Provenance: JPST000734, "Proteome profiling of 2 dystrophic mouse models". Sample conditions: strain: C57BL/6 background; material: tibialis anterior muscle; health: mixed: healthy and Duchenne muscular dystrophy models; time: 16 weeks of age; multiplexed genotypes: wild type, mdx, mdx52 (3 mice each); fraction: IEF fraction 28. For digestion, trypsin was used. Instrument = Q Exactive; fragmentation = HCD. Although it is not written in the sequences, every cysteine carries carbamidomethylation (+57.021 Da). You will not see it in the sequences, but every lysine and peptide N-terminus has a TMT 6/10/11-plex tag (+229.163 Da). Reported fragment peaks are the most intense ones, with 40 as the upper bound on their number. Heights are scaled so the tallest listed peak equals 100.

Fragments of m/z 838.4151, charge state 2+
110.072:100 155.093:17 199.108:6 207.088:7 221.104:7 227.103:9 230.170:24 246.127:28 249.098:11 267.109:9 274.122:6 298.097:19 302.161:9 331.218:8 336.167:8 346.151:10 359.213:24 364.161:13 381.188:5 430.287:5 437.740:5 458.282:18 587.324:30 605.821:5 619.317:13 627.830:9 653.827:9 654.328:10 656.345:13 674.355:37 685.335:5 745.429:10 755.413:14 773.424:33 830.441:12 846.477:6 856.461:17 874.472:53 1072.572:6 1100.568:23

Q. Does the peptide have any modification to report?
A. No, none to report.

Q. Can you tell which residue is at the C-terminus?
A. It is phenylalanine (F).

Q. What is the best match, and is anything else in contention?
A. EVESVTPEHCIF
Estimated confidence: confident, 99%

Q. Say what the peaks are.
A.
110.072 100 imm H
155.093 17 n/a
199.108 6 int(TP)
207.088 7 n/a
221.104 7 n/a
227.103 9 int(PE)
230.170 24 tag ion
246.127 28 int(CI-28)
249.098 11 int(EH-18)
267.109 9 int(EH)
274.122 6 int(CI)
298.097 19 int(HC)
302.161 9 n/a
331.218 8 a1
336.167 8 n/a
346.151 10 int(PEH-18)
359.213 24 b1
364.161 13 int(PEH)
381.188 5 n/a
430.287 5 a2
437.740 5 n/a
458.282 18 b2
587.324 30 b3
605.821 5 n/a
619.317 13 b9(2+)
627.830 9 n/a
653.827 9 n/a
654.328 10 n/a
656.345 13 b4-18
674.355 37 b4
685.335 5 n/a
745.429 10 a5
755.413 14 b5-18
773.424 33 b5
830.441 12 n/a
846.477 6 a6
856.461 17 b6-18
874.472 53 b6
1072.572 6 a8
1100.568 23 b8

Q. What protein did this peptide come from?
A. Trifunctional enzyme subunit alpha, mitochondrial (Hadha, Q8BMS1), residues 461 to 472.

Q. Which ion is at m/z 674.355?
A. The peak at m/z 674.355 belongs to b4, i.e. the first 4 residues (EVES), charge 1+.